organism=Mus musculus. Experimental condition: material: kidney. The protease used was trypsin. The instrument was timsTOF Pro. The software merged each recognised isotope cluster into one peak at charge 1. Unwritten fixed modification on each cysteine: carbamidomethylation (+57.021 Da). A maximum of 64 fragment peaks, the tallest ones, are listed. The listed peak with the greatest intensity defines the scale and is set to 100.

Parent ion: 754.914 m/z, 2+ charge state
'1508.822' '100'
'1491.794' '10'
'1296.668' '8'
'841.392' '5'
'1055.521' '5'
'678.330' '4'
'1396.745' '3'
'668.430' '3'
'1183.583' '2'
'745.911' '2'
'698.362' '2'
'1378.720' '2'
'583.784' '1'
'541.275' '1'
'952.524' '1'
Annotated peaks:
541.275: y5
583.784: y9-17^2+
668.430: b5
678.330: y6
698.362: y11^2+
745.911: precursor-18^2+
841.392: y7
1055.521: y8
1183.583: y9
1296.668: y10
1378.720: y11-17
1508.822: precursor
Plausible peptides:
* IVLQK[+86.0368]YHTINGH (0.90)